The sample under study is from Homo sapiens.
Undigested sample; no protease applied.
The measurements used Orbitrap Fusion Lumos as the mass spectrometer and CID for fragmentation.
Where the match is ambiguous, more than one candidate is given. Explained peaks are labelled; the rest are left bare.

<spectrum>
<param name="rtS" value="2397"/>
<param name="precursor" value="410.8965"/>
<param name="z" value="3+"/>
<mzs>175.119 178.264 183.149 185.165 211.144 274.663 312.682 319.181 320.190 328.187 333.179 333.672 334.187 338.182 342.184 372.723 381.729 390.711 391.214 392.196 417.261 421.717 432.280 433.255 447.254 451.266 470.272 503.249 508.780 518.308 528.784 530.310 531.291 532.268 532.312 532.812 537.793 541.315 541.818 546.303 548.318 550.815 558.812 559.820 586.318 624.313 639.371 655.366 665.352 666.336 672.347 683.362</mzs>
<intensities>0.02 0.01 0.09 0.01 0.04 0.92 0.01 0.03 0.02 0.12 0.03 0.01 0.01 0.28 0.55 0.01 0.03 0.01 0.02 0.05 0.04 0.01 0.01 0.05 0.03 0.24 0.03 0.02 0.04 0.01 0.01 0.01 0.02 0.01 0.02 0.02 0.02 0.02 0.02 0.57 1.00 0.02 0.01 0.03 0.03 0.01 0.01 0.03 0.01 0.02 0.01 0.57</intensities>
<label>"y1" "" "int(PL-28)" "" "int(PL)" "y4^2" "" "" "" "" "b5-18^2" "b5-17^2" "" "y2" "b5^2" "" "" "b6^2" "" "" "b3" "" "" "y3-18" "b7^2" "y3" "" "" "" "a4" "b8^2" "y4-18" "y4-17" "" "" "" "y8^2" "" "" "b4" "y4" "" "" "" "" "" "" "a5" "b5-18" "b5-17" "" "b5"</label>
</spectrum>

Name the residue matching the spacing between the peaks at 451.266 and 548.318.
Gap 97.052: proline (P), residue mass 97.053.

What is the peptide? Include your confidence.
RLFEHPLYR [99%]

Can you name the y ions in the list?
y1, y2, y3, y4 and y8.

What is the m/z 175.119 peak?
The signal at m/z 175.119 corresponds to y1, namely the last residue (R), charge 1+.

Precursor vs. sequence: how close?
Computed m/z 410.8963, giving +0.6 ppm error.